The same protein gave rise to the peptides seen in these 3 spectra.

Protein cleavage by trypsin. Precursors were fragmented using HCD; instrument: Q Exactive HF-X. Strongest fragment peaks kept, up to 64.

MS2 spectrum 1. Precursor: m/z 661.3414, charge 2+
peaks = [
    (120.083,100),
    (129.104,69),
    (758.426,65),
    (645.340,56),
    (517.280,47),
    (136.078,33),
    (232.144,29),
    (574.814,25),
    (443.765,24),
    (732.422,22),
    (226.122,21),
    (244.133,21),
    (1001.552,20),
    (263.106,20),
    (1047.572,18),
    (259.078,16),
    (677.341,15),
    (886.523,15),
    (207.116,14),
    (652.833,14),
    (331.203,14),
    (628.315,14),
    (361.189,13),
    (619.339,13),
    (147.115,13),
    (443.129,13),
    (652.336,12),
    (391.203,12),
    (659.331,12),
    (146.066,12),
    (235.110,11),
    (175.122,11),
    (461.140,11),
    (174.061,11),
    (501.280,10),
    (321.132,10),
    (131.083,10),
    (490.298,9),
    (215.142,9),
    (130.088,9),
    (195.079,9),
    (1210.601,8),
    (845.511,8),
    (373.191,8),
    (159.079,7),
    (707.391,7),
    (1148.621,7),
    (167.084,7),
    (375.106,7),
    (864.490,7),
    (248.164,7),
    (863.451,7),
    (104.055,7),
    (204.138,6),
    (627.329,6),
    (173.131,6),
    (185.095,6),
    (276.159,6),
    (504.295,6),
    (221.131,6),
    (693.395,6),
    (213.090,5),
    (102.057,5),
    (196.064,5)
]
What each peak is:
m/z 102.057: E immonium
m/z 104.055: M immonium
m/z 120.083: F immonium
m/z 146.066: a1
m/z 174.061: b1
m/z 175.122: y1
m/z 232.144: y2
m/z 235.110: internal FD-CO
m/z 244.133: internal DK
m/z 263.106: internal FD
m/z 321.132: b2
m/z 361.189: y3
m/z 391.203: internal FDK
m/z 443.765: y8++
m/z 501.280: y9++
m/z 517.280: y5
m/z 574.814: y10++
m/z 627.329: y6-H2O
m/z 628.315: y6-NH3
m/z 645.340: y6
m/z 652.336: p-H2O++
m/z 652.833: p-NH3++
m/z 659.331: b5-H2O
m/z 677.341: b5
m/z 758.426: y7
m/z 886.523: y8
m/z 1001.552: y9
m/z 1148.621: y10
Plausible peptides:
1) [+42.0106]-MFDKLQGVEGR | secure, 99%

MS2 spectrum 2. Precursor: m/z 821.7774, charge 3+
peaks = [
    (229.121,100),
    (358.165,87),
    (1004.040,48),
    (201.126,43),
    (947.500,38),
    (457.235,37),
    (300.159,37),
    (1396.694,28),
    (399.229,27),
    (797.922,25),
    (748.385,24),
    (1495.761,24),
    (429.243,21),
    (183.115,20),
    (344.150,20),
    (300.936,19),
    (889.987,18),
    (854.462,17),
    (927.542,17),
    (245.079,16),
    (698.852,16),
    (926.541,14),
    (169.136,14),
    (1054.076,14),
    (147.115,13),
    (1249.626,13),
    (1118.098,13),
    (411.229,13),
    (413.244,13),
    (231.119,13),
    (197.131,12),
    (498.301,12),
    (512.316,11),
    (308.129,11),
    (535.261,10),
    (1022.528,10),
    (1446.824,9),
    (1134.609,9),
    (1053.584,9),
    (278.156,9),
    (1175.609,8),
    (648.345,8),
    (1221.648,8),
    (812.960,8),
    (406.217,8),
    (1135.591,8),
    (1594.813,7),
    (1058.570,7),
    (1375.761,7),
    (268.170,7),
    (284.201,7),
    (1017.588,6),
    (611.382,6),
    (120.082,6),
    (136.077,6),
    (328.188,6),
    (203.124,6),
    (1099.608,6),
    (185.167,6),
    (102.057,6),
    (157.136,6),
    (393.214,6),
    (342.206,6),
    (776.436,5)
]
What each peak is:
m/z 102.057: E immonium
m/z 120.082: F immonium
m/z 147.115: y1
m/z 201.126: a2
m/z 229.121: b2
m/z 245.079: internal DE
m/z 278.156: y2
m/z 284.201: internal ALV
m/z 300.159: internal IDA
m/z 328.188: internal VID
m/z 342.206: internal EVI
m/z 344.150: internal DEV
m/z 358.165: b3
m/z 399.229: internal VIDA
m/z 406.217: y3
m/z 413.244: internal IDAL
m/z 429.243: a4
m/z 457.235: b4
m/z 535.261: y4
m/z 648.345: y5
m/z 698.852: y11++
m/z 748.385: y12++
m/z 776.436: y6
m/z 797.922: y13++
m/z 854.462: y14++
m/z 889.987: y15++
m/z 947.500: y16++
m/z 1004.040: y17++
m/z 1053.584: y18++
m/z 1118.098: y19++
m/z 1175.609: y20++
m/z 1249.626: y10
m/z 1396.694: y11
m/z 1495.761: y12
Plausible peptides:
1) LDEVIDALVVFDQTEKLEQMK | probable, 90%

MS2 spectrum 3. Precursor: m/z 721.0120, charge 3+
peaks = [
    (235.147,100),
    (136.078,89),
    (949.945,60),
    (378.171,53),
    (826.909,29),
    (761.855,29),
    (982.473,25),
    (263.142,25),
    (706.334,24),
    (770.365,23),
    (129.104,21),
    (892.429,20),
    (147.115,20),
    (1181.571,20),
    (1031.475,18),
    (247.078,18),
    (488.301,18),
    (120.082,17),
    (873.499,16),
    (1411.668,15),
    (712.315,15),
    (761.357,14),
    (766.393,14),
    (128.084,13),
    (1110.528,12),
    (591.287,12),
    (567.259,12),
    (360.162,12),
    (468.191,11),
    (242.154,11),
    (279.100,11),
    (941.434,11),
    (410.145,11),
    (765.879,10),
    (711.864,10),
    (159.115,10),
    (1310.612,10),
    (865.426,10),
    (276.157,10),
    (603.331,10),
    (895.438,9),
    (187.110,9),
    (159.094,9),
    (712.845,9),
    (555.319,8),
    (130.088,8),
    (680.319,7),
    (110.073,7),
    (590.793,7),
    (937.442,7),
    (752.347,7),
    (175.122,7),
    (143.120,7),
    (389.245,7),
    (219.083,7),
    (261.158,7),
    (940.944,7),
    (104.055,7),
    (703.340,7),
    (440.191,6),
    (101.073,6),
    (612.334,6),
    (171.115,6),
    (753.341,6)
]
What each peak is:
m/z 101.073: Q immonium
m/z 104.055: M immonium
m/z 129.104: y1-H2O
m/z 130.088: y1-NH3
m/z 136.078: Y immonium
m/z 147.115: y1
m/z 219.083: internal DM-CO
m/z 235.147: a2
m/z 242.154: internal LQ
m/z 247.078: internal DM
m/z 263.142: b2
m/z 279.100: internal YD
m/z 360.162: b3-H2O
m/z 378.171: b3
m/z 410.145: internal YDM
m/z 488.301: y4
m/z 591.287: y10++
m/z 603.331: y5
m/z 706.334: y12++
m/z 761.357: y13-H2O++
m/z 761.855: y13-NH3++
m/z 766.393: y6
m/z 770.365: y13++
m/z 826.909: y14++
m/z 892.429: y15++
m/z 895.438: y7
m/z 940.944: y16-H2O++
m/z 941.434: y16-NH3++
m/z 949.945: y16++
m/z 982.473: y8
m/z 1031.475: y17++
m/z 1110.528: y9
m/z 1181.571: y10
m/z 1310.612: y11
m/z 1411.668: y12
Plausible peptides:
1) VYDMLQTEAQSEYDANRK | secure, 99%

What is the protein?
Peptide chain release factor 1 (prfA, A0A2R7ZYJ0, Carnobacterium divergens).

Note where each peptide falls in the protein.
MFDKLQGVEGR (1-11), VYDMLQTEAQSEYDANRK (276-293), LDEVIDALVVFDQTEKLEQMK (335-355).

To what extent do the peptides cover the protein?
Sequence coverage is 14% (50 of 358 residues).